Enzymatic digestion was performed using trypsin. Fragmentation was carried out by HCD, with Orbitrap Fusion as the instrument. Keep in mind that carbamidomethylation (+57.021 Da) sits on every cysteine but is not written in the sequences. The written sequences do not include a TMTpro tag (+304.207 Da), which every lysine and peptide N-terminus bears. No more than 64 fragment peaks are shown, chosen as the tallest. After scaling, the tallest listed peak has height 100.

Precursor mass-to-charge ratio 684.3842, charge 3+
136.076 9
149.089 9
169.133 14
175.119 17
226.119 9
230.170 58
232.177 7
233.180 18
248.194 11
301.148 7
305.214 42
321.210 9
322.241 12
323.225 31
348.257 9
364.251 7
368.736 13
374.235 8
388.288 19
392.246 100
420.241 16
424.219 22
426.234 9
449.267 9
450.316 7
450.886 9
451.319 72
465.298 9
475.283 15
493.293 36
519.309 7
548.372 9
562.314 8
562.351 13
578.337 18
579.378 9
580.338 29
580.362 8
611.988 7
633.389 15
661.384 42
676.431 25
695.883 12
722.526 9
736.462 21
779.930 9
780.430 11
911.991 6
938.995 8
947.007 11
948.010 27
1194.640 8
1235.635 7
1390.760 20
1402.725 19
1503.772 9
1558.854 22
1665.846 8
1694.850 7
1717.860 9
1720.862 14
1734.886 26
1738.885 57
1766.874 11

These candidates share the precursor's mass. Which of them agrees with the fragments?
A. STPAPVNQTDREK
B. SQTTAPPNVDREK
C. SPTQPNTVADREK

Choice A (STPAPVNQTDREK). Matched ions (b and y): 12 for A, 5 for B and 5 for C.

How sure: 99%
Labelled peaks:
451.32,y1+
580.36,y2+
736.46,y3+
368.74,y3++
1194.64,y7+
1390.76,y9+
695.88,y9++
1558.85,y11+
779.93,y11++
392.25,b1+
493.29,b2+
661.38,b4+
475.28,b2-H2O+
364.25,a1+
465.30,a2+
562.35,a3+
633.39,a4+
305.21,tag ion
780.43,y11++ M+1